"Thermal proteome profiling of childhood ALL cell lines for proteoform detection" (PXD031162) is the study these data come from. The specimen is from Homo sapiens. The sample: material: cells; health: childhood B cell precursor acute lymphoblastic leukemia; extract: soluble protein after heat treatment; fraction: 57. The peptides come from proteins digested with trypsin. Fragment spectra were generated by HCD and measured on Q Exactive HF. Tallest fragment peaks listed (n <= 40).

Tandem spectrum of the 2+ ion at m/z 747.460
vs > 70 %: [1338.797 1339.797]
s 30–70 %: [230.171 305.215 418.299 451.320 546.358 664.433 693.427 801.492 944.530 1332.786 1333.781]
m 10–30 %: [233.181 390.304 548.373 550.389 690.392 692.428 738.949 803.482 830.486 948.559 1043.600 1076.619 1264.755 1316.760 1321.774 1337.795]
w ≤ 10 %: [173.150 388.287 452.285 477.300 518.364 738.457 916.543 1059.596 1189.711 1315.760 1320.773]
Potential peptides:
* (+304.21)-IQFHNVK(+304.21) [50%]
* (+304.21)-LQFHNVK(+304.21) [50%]
Neutral mass: 1492.905 Da
Marked peaks for the leading candidate: 451.320 -> y1+, 546.358 -> b2+, 418.299 -> b1+, 664.433 -> y3+, 693.427 -> b3+, 801.492 -> y4+, 305.215 -> tag ion, 944.530 -> b5+, 830.486 -> b4+, 550.389 -> y2+, 1043.600 -> b6+, 948.559 -> y5+, 390.304 -> a1+, 738.949 -> p-NH3++, 1076.619 -> y6+, 1059.596 -> y6-NH3+, 518.364 -> a2+, 738.457 -> p-H2O++